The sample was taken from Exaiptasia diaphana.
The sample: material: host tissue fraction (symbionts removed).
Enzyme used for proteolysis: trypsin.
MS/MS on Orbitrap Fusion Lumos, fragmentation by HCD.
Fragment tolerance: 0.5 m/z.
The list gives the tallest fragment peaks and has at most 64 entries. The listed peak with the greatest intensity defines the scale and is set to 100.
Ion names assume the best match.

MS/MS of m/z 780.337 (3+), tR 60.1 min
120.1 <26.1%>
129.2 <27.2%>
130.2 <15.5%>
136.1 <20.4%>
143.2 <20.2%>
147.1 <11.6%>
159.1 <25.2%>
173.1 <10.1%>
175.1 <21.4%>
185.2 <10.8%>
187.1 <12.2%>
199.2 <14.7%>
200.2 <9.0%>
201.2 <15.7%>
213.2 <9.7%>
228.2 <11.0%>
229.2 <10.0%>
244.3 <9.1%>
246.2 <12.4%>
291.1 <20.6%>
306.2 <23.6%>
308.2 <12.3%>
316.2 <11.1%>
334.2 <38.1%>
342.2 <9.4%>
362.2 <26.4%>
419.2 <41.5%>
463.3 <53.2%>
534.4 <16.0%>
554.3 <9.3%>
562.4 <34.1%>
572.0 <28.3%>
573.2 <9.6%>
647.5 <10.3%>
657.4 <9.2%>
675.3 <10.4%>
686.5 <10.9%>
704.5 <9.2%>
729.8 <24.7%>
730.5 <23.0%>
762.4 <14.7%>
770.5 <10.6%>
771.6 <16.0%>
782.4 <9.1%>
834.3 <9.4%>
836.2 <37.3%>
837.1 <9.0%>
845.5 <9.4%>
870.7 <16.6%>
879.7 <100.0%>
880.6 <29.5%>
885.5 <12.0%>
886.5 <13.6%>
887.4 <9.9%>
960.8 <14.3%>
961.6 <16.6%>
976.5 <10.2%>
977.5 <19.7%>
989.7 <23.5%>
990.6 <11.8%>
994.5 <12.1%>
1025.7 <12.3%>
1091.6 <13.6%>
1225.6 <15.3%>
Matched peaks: 175.1: y1, 562.4: y4, 572.0: y8 2+, 686.5: y10 2+, 729.8: y11 2+, 836.2: y13 2+, 879.7: y14 2+, 989.7: y16 2+, 291.1: b2, 362.2: b3, 419.2: b4, 782.4: b7, 770.5: y12-H2O 2+, 647.5: b12-H2O 2+, 334.2: a3, 554.3: a5, 120.1: F immonium, 136.1: Y immonium
Leading candidate: C[Pyro-carbamidomethyl]M[Oxidation]AGYSLVSNDNRFYC[Carbamidomethyl]LNR (prob. 0.90)
Share of listed intensity explained: 42%; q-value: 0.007; From protein: Uncharacterized protein (A0A913XE27); Position in protein: 198-216; Protein's organism: Exaiptasia diaphana; Neutral mass: 2337.989 Da; Order not fixed by the main ion series: C1-M2, N10-D11, N12-Y15, C16-N18